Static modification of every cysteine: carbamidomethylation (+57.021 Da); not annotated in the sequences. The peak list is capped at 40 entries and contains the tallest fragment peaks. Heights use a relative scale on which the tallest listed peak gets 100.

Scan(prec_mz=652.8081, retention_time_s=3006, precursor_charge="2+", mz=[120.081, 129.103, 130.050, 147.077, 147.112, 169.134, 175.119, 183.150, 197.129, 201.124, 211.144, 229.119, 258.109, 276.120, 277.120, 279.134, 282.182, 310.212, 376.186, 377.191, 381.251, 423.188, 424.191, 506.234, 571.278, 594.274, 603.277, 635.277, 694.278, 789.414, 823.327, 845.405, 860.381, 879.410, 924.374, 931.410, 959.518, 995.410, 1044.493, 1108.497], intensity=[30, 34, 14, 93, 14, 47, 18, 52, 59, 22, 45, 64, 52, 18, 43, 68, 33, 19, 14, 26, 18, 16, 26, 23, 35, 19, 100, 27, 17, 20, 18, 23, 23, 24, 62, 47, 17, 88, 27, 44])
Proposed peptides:
* VPLATEDEM(ox)QR 99%
PTMs: oxidation on M9
Elemental formula: C53H89N15O21S
Intensity explained: 47%
Bond coverage: 7 of 10
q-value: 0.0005
From protein: 2-hydroxyacyl-CoA lyase 2 (ILVBL, A0A8V0X9N1)
Residues: 298-308
Peak identities: y(10)++ = 603.277 | y(8) = 995.410 | y(7) = 924.374 | b(2) = 197.129 | y(8)-CH4SO = 931.410 | a(2) = 169.134 | y(9) = 1108.497 | y(10)-CH4SO++ = 571.278 | PLA internal = 282.182 | y(9)-CH4SO = 1044.493 | y(7)-CH4SO = 860.381 | y(10)-H2O++ = 594.274 | b(3) = 310.212 | y(6) = 823.327 | y(1) = 175.119 | b(4) = 381.251 | y(5) = 694.278

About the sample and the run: The peptides result from digestion with trypsin. The fragmentation method was HCD, and the measurements were made on Q Exactive.